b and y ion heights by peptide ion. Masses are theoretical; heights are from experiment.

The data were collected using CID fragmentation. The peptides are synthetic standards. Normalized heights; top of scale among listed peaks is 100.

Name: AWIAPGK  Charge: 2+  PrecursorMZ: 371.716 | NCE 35
186.62 10 y4(2+)
204.13 2 y2
258.12 86 b2
301.19 8 y3
336.20 5 y6(2+)
442.24 4 b4
485.31 100 y5

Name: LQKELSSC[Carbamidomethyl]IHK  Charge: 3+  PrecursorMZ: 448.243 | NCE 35
147.11 3 y1
242.15 11 b2
279.15 1 y4(2+)
284.17 3 y2
306.69 2 b5(2+)
322.66 5 y5(2+)
350.21 2 b6(2+)
366.18 6 y6(2+)
370.24 1 b3
393.72 2 b7(2+)
397.26 3 y3
422.72 6 y7(2+)
473.74 2 b8(2+)
487.24 6 y8(2+)
499.29 5 b4
551.29 100 y9(2+)
557.29 6 y4
598.81 13 b10(2+)
612.37 3 b5
615.32 23 y10(2+)
644.32 9 y5
699.40 2 b6
731.35 7 y6
844.43 1 y7
973.48 3 y8

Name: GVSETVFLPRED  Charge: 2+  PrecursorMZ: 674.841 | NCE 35
419.19 2 y3
438.23 2 y7(2+)
474.22 3 b5
516.24 100 y4
573.29 17 b6
596.80 4 y10(2+)
608.32 6 b11(2+)
629.33 31 y5
720.36 9 b7
776.39 59 y6
833.44 34 b8
875.46 9 y7
930.49 2 b9
976.51 6 y8
1086.59 2 b10